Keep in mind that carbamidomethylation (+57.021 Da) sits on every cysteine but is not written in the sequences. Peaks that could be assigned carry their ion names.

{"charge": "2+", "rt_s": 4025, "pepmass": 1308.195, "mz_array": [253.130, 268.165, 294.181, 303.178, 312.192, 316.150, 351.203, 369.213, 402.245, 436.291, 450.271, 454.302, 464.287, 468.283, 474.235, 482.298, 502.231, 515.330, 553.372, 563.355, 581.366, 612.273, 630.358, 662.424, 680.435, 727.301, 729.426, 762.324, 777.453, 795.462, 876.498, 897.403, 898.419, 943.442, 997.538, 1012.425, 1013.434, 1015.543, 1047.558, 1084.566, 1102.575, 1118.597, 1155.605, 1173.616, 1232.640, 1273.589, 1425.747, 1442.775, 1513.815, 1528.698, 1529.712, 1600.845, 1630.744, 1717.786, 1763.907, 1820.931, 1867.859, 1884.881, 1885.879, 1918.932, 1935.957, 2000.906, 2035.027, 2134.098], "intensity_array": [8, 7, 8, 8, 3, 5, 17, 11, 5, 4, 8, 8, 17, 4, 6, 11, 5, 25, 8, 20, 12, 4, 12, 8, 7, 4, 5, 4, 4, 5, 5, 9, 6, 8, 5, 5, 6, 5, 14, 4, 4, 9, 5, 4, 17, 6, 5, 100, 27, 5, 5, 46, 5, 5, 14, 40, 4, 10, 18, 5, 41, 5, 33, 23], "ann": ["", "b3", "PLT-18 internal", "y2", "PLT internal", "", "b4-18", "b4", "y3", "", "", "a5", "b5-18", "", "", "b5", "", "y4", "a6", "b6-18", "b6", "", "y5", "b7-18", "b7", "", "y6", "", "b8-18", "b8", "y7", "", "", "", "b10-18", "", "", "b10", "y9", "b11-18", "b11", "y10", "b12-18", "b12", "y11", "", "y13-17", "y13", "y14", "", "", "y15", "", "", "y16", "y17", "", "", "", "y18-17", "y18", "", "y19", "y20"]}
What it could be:
  GPLTIVVDGYSAPINAGNFVDLVQR, 0.99
Modified residues: none | Elemental formula: C118H187N31O36 | Source protein: Putative thylakoid lumen peptidyl-prolyl cis-trans isomerase sll0408 (sll0408, Q55118) | Position in protein: 201-225 | Species: Synechocystis sp. | Observed mass: 2614.375 Da | Order not fixed by the main ion series: G1-L3, P13-I14, G17-N18, Q24-R25

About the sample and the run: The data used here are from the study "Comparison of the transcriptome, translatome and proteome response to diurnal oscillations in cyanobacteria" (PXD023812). The sample was sourced from Synechocystis sp. PCC 6803 substr. GT-I. Sample conditions: strain: PCC 6803 substrain GT-I; material: cells; medium: BG-11; setting: turbidostat photobioreactor, artificial day-night light regime, 7% CO2. The peptides come from proteins digested with trypsin. The instrument in this experiment was Q Exactive HF; ions were fragmented by HCD.